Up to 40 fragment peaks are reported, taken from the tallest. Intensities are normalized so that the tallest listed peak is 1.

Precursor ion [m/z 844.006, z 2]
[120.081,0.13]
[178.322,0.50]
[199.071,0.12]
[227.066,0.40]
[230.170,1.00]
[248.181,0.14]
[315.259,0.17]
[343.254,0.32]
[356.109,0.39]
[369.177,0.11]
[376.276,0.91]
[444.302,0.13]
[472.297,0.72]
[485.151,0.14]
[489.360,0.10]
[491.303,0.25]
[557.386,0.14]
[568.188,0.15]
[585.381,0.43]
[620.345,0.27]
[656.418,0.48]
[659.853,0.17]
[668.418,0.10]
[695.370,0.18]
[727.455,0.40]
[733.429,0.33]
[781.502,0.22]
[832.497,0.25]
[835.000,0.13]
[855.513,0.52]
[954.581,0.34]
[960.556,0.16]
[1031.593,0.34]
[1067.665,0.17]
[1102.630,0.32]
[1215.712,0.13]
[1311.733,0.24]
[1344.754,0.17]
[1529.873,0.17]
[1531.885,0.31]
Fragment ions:
ion	m/z
y1 +K[TMT6plex]	376.276
y2 +D	491.303
y3 +E	620.345
y4 +L	733.429
y5 +V	832.497
y6 +Q	960.556
y7 +A	1031.593
y8 +A	1102.630
y9 +L	1215.712
y10 +E	1344.754
b1 +[TMT6plex]-L	343.254
b2 +E	472.297
b3 +L	585.381
b4 +A	656.418
b5 +A	727.455
b6 +Q	855.513
b7 +V	954.581
b8 +L	1067.665
b10 +ED	1311.733
a1	315.259
a2	444.302
a3	557.386
prec-H2O 2+	835.000
whole tag	230.170
Call: [TMT6plex]-LELAAQVLEDK[TMT6plex]
Chance of being right: 0.99
Chemical formula: C70[13C]8H133N15[15N]2O23 | Intensity explained: 71% | Source protein: Calsequestrin-1 (Casq1, O09165) | Taxon: Mus musculus | Measured neutral mass: 1685.997 Da

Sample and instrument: The origin of the sample is Mus musculus. Sample conditions: strain: C57BL/6J; material: quadriceps muscle; extract: TiO2 phosphopeptide enrichment (acetyl-lysine flow-through); sex: male; mixed groups: young, aged, aged + Corylin, pooled reference. Protein cleavage by trypsin. Mass spectrometer: Orbitrap Fusion Lumos.